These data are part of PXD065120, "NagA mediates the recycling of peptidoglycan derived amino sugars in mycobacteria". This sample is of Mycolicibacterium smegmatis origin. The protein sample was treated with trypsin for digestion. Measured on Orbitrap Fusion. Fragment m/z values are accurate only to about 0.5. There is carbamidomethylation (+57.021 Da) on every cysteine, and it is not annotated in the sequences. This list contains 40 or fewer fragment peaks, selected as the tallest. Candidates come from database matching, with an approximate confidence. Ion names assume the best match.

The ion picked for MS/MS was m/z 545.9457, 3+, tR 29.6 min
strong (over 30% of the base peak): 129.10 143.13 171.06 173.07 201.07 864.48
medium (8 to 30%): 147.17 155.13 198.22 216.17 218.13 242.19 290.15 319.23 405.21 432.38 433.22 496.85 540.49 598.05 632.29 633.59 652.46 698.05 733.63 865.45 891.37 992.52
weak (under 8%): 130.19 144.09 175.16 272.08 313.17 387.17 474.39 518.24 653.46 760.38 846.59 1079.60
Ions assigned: 147.17 (y1); 218.13 (y2); 319.23 (y3); 432.38 (y4); 652.46 (y6); 864.48 (y8); 433.22 (y8^2); 992.52 (y9); 496.85 (y9^2); 1079.60 (y10); 540.49 (y10^2); 598.05 (y11^2); 633.59 (y12^2); 698.05 (y13^2); 733.63 (y14^2); 171.06 (b2); 242.19 (b3); 387.17 (b8^2); 129.10 (y1-H2O); 201.07 (y2-NH3); 846.59 (y8-H2O); 143.13 (a2); 653.46 (y6+i); 865.45 (y8+i)
Call: AVAEADSKPDGYLTAK, 99%
Molecular formula: C71H114N18O26
Monoisotopic mass: 1634.8152 Da
Precursor mass error: +0.1 ppm
From protein: Methylmalonyl-CoA mutase small subunit (mutA, A0QX35)
Taxon: Mycolicibacterium smegmatis
Measured neutral mass: 1634.815 Da
Residues whose order the peaks leave open: A1-V2, P9-D10, G11-Y12